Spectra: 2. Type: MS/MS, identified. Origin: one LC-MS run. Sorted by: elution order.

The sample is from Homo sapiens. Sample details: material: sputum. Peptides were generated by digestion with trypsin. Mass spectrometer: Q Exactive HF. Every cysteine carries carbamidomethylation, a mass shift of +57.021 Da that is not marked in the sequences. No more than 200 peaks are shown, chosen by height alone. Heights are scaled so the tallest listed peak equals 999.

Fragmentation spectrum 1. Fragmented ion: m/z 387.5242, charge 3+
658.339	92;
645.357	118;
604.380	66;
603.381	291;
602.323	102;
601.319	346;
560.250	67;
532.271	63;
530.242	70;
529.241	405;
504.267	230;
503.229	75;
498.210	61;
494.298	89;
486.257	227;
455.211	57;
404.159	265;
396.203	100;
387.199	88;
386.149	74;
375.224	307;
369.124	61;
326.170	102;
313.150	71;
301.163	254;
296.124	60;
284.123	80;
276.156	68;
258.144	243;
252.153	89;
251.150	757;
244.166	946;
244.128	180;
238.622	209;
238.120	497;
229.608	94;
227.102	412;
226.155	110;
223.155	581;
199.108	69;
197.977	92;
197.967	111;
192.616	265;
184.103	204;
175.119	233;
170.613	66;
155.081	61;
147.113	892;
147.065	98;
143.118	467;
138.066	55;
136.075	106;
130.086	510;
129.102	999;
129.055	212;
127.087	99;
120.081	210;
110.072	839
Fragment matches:
129.102 y1-H2O
130.086 y1-NH3
147.113 y1
227.102 b2-NH3
244.128 b2
258.144 y2-H2O
276.156 y2
284.123 GPE internal
301.163 y5 2+
326.170 PEV internal
375.224 y3
404.159 b3
455.211 PEVE internal
486.257 y4-H2O
503.229 b4
504.267 y4
560.250 b5
601.319 y5
602.323 y5 M+1
658.339 y6
Candidate sequences:
  KDCVGPEVEK	very strong
Chemical formula: C48H81N13O18S
Mass error: -3.1 ppm
Measured neutral mass: 1159.551 Da
Specificity: one end was not made by the enzyme

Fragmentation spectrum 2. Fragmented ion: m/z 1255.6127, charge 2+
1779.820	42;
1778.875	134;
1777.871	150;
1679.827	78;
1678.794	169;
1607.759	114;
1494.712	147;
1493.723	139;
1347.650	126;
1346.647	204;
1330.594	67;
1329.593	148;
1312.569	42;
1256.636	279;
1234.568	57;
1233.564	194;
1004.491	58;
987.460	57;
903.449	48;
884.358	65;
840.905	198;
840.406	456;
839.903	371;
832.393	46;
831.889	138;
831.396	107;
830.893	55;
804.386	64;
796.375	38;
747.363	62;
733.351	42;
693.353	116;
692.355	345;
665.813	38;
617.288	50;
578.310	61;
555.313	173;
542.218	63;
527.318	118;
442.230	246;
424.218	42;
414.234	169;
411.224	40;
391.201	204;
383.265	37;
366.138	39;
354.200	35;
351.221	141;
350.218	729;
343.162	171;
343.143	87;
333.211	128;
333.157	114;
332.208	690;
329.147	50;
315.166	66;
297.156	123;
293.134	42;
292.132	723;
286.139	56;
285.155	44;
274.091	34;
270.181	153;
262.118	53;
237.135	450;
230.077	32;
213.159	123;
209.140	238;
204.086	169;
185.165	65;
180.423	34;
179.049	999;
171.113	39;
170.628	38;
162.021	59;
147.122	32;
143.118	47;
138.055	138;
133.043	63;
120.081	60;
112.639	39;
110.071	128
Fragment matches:
110.071 imm. H
120.081 imm. F
133.043 imm. C(cam)
143.118 AV-CO internal
171.113 AV internal
179.049 y1
185.165 VI-CO internal
209.140 a2
213.159 VI internal
230.077 ND internal
237.135 b2
262.118 FN internal
270.181 GIV internal
285.155 NAV internal
286.139 DGI internal
292.132 y2
293.134 y2 M+1
329.147 VGDG internal
332.208 b3-H2O
333.157 FNA internal
333.211 b3-H2O M+1
343.143 PMN internal
343.162 NDL internal
350.218 b3
351.221 b3 M+1
383.265 GIVL internal
391.201 y3
542.218 PNTND internal
578.310 b5
617.288 b11 2+
692.355 b6
693.353 b6 M+1
733.351 y7
747.363 b13 2+
804.386 b14 2+
830.893 b15-H2O 2+
831.396 b15-NH3 2+
839.903 b15 2+
840.406 b15 2+ M+1
840.905 b15 2+ M+2
903.449 b8
987.460 b9-NH3
1004.491 b9
1233.564 b11
1234.568 b11 M+1
1346.647 b12
1347.650 b12 M+1
1493.723 b13
1607.759 b14
1678.794 b15
1777.871 b16
1778.875 b16 M+1
Candidate sequences:
  HVIPMNPNTNDLFNAVGDGIVLC	very strong
Chemical formula: C109H172N30O34S2
Mass error: +0.6 ppm
Measured neutral mass: 2509.211 Da
Specificity: one end was not made by the enzyme